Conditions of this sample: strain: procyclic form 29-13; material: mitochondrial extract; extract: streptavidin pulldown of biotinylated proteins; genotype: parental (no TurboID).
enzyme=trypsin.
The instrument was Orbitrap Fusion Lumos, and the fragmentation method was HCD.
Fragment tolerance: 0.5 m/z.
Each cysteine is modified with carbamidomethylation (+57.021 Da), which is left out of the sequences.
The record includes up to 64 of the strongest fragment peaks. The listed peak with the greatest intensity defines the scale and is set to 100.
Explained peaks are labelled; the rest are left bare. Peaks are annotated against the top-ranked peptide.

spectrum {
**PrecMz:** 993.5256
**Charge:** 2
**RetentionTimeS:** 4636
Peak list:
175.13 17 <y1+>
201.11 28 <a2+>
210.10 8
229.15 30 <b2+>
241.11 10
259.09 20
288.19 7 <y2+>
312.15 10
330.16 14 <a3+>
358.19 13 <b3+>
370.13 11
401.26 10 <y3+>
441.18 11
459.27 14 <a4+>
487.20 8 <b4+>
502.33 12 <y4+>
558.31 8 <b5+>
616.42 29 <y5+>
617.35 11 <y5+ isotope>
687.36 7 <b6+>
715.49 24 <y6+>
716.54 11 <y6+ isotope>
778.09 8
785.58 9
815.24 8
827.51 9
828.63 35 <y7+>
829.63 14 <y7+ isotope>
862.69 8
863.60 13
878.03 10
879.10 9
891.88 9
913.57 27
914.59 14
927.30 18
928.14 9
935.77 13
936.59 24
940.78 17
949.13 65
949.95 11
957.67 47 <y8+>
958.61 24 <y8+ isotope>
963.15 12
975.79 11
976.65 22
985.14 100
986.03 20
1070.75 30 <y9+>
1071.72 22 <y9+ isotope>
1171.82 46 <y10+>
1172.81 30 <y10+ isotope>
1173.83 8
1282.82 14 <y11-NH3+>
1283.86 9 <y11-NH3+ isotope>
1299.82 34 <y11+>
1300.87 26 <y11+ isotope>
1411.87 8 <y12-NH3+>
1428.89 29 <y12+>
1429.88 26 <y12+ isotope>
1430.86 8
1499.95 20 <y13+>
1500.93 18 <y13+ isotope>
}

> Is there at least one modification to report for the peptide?
No modifications to list.

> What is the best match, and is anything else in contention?
VEEEAEQTLELVNTLIR - 99%

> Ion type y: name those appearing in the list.
y1, y2, y3, y4, y5, y6, y7, y8, y9, y10, y11, y12 and y13.

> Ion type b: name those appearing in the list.
b2, b3, b4, b5 and b6.